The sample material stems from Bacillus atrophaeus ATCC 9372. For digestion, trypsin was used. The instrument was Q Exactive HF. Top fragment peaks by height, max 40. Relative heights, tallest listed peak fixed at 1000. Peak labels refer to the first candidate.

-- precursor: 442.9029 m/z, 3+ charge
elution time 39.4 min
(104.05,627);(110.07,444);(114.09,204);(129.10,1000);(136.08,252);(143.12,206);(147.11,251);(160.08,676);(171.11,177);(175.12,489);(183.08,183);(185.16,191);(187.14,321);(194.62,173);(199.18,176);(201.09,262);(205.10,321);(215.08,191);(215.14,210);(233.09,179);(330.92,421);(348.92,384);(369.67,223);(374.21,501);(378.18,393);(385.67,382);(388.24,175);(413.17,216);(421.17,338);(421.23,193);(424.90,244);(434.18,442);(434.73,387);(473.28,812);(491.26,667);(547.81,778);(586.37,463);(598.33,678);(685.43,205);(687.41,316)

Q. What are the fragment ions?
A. 175.12: y1, 388.24: y3, 194.62: y3^2, 378.18: y6^2, 434.73: y7^2, 491.26: y8^2, 547.81: y9^2, 598.33: y10^2, 233.09: b2, 369.67: y6-NH3^2, 215.08: b2-H2O, 205.10: a2, 104.05: imm. M, 110.07: imm. H

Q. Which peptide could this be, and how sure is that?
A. MTIIIHDDGRR
Est. probability: 99%

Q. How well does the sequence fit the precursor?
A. The calculated value is m/z 442.9031, and the resulting error is -0.4 ppm.

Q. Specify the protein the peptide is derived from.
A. K+/H+ antiporter for K+ efflux (BATR1942_02550, A0ABM5LUD9), residues 25 to 35.